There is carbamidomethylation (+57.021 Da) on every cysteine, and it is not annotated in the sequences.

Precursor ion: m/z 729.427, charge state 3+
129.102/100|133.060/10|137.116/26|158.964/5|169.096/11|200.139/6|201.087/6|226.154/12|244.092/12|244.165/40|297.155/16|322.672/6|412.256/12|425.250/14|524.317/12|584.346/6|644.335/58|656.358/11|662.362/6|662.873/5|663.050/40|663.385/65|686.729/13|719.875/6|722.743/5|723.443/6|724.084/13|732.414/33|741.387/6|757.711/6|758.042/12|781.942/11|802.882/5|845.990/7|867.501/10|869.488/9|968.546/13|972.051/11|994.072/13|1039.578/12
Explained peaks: 129.10 y1-H2O; 200.14 b2; 226.15 y2-H2O; 244.17 y2; 297.16 internal PAQ; 412.26 y4; 425.25 internal PAQK; 524.32 internal PAQKV; 584.35 y12^2; 663.05 y20^3; 663.39 y20^3 isotope; 686.73 y21^3; 723.44 b7; 732.41 y15^2; 781.94 y16^2; 845.99 y17^2; 867.50 y9; 968.55 y10; 972.05 b20^2; 994.07 y20^2; 1039.58 y11
Rank 1: KAPAQKVPAQKATGQKAAPAPK (prob. 0.90)
Modified residues: none; Formula: C97H168N30O27; Calculated monoisotopic mass: 2185.2695 Da; Explained intensity: 67%; Protein: Large ribosomal subunit protein eL14 (RPL14, P50914); Location: 172-193; Species: Homo sapiens; Measured neutral mass: 2185.259 Da

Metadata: The sample originates from Homo sapiens. Proteolytic enzyme: trypsin. Which fragmentation method? HCD.